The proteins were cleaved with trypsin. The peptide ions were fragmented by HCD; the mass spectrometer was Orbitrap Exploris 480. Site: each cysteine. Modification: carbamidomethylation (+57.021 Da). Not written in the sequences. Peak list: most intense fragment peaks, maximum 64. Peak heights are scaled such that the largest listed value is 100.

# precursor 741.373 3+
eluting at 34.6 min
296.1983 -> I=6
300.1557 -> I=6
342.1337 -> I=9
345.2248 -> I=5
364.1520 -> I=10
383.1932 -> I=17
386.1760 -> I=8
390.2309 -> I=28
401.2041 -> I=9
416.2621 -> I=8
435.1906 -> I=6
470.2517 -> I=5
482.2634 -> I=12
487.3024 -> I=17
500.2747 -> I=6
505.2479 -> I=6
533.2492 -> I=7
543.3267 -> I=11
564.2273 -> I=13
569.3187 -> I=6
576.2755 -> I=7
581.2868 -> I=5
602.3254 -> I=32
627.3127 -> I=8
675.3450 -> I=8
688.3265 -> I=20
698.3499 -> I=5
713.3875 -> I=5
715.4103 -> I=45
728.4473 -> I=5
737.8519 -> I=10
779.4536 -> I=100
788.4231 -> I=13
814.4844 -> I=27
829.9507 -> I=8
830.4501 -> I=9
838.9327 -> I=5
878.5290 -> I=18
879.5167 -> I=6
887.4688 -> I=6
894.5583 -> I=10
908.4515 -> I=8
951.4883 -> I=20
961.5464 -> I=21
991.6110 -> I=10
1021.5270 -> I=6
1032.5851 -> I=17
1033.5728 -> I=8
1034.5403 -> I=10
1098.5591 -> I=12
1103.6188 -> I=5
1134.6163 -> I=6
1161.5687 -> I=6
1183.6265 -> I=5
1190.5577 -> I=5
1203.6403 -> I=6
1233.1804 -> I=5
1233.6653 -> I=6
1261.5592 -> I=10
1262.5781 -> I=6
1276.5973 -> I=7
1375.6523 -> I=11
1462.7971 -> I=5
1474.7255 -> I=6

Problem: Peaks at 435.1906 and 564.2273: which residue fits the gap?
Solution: The separation is 129.0367, consistent with glutamate (E) at residue mass 129.0426.

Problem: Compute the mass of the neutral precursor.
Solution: Computed: 2221.097 Da. Method: (m/z − 1.00728) × 3.

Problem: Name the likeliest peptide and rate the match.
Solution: AYEAEPVSGGSAAAFVLDAAAVR
Certainty: 99%

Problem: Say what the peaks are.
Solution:
- y3, 345.2248
- b3, 364.1520
- y4, 416.2621
- b4, 435.1906
- y5, 487.3024
- b5, 564.2273
- y6, 602.3254
- y7, 715.4103
- y8, 814.4844
- y18++, 829.9507
- y18++ isotope, 830.4501
- y9, 961.5464
- y10, 1032.5851
- y11, 1103.6188
- b14, 1261.5592
Looks chimeric with: ADITVVDVSGLHAGPTPEDVLVPLVHSAR, charge 4, m/z 741.90; its peaks: b3 300.1557, b4 401.2041, b5 500.2747, y5 569.3187, y7 779.4536, y9 991.6110